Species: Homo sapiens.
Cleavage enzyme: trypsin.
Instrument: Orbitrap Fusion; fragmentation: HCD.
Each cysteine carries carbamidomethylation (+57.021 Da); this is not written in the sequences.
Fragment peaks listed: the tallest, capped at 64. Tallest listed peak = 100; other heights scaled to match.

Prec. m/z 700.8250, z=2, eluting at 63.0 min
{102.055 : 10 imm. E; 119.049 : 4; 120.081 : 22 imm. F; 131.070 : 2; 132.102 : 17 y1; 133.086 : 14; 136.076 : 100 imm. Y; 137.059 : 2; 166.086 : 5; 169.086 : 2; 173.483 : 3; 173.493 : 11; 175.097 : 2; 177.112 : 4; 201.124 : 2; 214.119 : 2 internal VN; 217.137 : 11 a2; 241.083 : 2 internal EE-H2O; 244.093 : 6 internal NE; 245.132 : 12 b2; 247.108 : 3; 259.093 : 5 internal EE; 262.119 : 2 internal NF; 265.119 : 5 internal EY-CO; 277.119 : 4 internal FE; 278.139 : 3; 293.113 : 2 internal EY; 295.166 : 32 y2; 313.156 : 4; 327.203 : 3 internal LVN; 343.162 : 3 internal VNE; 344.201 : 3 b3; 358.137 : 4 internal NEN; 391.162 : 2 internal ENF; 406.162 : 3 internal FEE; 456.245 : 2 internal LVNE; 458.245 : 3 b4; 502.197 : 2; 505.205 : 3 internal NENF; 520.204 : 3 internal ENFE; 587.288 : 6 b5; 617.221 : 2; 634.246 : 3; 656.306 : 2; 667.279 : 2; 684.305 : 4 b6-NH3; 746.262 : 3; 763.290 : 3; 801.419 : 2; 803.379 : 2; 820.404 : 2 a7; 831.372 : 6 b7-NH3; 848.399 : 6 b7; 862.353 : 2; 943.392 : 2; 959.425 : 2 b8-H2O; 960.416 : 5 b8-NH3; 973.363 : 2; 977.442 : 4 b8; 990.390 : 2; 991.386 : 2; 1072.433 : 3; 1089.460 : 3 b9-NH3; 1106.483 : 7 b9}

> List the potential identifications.
1. MLVNENFEEYL: almost certain

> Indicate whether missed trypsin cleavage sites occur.
No site was missed.

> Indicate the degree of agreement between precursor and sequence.
The error is +1.8 ppm, given a calculated m/z of 700.8238.

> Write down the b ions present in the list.
b2, b3, b4, b5, b7, b8 and b9.